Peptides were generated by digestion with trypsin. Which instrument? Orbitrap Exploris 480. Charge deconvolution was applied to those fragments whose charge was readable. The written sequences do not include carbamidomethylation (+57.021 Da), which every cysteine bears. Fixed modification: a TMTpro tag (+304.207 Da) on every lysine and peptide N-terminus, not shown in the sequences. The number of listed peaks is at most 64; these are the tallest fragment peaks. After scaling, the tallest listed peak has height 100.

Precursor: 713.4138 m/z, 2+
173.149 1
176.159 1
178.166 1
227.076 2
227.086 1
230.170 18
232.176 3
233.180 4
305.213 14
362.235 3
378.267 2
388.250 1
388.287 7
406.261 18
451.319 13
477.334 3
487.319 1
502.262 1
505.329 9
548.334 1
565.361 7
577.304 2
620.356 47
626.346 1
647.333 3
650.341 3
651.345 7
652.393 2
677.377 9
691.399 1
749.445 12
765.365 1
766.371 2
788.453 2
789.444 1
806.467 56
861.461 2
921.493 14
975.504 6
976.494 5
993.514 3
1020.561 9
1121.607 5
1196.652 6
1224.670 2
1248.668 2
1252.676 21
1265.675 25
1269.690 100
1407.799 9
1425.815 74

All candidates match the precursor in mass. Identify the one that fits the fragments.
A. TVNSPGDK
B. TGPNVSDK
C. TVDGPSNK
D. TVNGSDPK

Result: C, TVDGPSNK. Matched b and y ions by option: 6 for A, 4 for B, 13 for C and 6 for D.

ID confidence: 0.99
Annotation: 451.319 -> y1, 565.361 -> y2, 652.393 -> y3, 749.445 -> y4, 806.467 -> y5, 921.493 -> y6, 1020.561 -> y7, 406.261 -> b1, 505.329 -> b2, 620.356 -> b3, 677.377 -> b4, 861.461 -> b6, 975.504 -> b7, 548.334 -> y2-NH3, 788.453 -> y5-H2O, 789.444 -> y5-NH3, 487.319 -> b2-H2O, 378.267 -> a1, 477.334 -> a2, 1425.815 -> precursor, 305.213 -> whole tag